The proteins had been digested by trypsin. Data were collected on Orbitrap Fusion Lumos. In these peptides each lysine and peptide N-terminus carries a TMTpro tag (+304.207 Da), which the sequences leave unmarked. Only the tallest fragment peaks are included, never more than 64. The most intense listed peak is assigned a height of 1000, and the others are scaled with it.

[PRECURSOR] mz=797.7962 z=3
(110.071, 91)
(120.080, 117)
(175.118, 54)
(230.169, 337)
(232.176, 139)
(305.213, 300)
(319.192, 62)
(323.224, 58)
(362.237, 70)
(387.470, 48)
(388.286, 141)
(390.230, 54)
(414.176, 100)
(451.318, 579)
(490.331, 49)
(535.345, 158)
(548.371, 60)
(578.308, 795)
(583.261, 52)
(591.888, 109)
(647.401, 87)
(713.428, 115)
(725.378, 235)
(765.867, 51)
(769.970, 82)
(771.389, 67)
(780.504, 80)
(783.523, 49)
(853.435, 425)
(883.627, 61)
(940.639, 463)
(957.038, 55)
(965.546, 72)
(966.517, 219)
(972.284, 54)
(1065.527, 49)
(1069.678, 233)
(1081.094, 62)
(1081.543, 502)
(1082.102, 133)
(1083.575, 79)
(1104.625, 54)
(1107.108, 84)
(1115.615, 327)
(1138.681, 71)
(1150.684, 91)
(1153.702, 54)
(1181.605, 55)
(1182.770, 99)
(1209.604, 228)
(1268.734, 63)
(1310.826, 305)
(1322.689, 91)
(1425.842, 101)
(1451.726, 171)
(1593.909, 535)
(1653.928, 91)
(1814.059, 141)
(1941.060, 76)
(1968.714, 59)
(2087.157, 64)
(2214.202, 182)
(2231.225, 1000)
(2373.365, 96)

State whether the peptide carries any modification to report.
Modified: yes (deamidation on N7).

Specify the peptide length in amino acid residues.
Length: 13 residues.

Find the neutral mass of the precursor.
2390.367 Da, the result of (m/z minus 1.00728) times 3.

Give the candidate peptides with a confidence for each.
{"GTDFQLN[Deamidated]QLEGKK": "99%"}

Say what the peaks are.
451.318 y1 | 883.627 y2 | 940.639 y3 | 1069.678 y4 | 535.345 y4(2+) | 1182.770 y5 | 591.888 y5(2+) | 1310.826 y6 | 1425.842 y7 | 713.428 y7(2+) | 769.970 y8(2+) | 1814.059 y10 | 362.237 b1 | 578.308 b3 | 725.378 b4 | 853.435 b5 | 966.517 b6 | 1081.543 b7 | 1209.604 b8 | 1322.689 b9 | 1451.726 b10 | 1941.060 b12 | 647.401 y6-NH3(2+) | 1181.605 a8 | 490.331 int(GK) | 120.080 immonium F | 305.213 whole tag

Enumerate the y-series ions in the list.
y1, y2, y3, y4, y5, y6, y7, y8 and y10.

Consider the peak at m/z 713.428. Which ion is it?
The peak at m/z 713.428 is assigned to y7(2+), which represents the last 7 residues (NQLEGKK), charge 2+.